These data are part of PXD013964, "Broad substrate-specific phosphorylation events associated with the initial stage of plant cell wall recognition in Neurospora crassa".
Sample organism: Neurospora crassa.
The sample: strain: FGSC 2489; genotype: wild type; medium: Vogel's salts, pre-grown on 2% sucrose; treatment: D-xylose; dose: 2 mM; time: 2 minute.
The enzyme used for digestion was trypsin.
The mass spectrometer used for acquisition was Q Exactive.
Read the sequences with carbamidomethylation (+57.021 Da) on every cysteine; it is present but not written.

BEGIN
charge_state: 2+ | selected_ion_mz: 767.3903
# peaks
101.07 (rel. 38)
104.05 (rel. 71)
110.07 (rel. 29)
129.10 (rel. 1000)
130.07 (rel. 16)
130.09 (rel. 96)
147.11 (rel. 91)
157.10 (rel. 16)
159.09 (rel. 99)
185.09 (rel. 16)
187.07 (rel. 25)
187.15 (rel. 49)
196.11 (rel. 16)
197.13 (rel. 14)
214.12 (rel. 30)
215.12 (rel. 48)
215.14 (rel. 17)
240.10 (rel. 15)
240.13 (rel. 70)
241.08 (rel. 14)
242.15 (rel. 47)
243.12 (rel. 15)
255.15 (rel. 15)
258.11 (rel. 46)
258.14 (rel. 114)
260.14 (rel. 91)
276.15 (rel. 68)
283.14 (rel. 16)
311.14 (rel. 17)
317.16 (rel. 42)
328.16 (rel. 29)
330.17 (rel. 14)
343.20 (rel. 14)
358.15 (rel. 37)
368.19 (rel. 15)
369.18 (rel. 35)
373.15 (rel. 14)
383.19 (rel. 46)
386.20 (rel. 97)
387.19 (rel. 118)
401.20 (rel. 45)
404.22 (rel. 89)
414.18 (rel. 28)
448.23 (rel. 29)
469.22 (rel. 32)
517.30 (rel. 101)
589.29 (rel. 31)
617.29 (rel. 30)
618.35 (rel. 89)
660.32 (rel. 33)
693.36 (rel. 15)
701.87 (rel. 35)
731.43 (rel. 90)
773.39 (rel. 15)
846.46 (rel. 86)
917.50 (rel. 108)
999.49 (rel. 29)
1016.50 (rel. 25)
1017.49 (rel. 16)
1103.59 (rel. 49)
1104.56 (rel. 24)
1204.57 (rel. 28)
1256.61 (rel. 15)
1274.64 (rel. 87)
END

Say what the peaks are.
  101.07 immonium Q
  104.05 immonium M
  129.10 y1-H2O+
  130.09 y1-NH3+
  147.11 y1+
  159.09 immonium W
  187.07 internal AD
  187.15 internal LT-CO
  197.13 internal LT-H2O
  215.14 internal LT
  240.10 internal QE-H2O
  242.15 internal LQ
  243.12 b2-NH3+
  258.11 internal QE
  258.14 y2-H2O+
  260.14 b2+
  276.15 y2+
  317.16 b3+
  330.17 internal DLT
  343.20 internal TLQ
  358.15 internal GNW
  373.15 internal WAD
  386.20 y3-H2O+
  387.19 y3-NH3+
  401.20 internal ADLT
  404.22 y3+
  414.18 b4-NH3+
  517.30 y4+
  589.29 a5+
  617.29 b5+
  618.35 y5+
  693.36 y12-NH3++
  701.87 y12++
  731.43 y6+
  846.46 y7+
  917.50 y8+
  1017.49 b9+
  1274.64 y11+

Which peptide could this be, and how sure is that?
MKGNWADLTLQEK - confident